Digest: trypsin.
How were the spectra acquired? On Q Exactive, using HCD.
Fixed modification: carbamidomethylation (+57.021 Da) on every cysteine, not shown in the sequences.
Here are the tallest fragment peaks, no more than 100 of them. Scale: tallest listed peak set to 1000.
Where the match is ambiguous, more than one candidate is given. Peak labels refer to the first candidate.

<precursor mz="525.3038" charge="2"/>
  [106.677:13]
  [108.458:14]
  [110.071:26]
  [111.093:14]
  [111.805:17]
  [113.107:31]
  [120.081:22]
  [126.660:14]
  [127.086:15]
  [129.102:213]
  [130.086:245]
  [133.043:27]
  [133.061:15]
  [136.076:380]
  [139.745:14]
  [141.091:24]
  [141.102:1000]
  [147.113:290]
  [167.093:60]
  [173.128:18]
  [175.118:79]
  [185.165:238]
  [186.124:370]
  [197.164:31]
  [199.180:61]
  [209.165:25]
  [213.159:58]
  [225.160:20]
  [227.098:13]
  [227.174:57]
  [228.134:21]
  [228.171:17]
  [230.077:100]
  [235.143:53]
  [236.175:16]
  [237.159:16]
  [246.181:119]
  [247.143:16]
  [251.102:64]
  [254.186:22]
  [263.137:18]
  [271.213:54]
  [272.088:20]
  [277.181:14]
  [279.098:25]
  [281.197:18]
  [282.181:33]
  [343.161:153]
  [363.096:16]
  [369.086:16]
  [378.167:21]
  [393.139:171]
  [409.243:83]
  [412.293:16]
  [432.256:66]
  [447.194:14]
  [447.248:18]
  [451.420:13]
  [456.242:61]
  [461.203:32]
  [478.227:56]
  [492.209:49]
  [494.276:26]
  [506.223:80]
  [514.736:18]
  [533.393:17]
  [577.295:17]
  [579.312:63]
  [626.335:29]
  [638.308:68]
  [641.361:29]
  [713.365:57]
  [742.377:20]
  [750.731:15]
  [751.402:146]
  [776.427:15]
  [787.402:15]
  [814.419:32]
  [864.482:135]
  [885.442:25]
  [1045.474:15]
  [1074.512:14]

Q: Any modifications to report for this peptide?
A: Yes: oxidation on M7.

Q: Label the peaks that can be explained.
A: 147.113 -> y1 | 638.308 -> y5 | 751.402 -> y6 | 864.482 -> y7 | 186.124 -> b2 | 412.293 -> b4 | 129.102 -> y1-H2O | 130.086 -> y1-NH3 | 281.197 -> b3-H2O | 282.181 -> b3-NH3 | 271.213 -> a3 | 492.209 -> int. SEM[Oxidation]K

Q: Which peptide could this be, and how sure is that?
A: KGLLSEM[Oxidation]KK [fairly high]

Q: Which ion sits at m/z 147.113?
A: Ion: y1. m/z: 147.113. Corresponds to the last residue (K), charge 1+.

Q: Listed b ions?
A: b2 and b4.

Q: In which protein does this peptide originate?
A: Solute carrier family 35 member G2 (SLC35G2, Q8TBE7), residues 55 to 63.

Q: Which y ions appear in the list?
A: y1, y5, y6 and y7.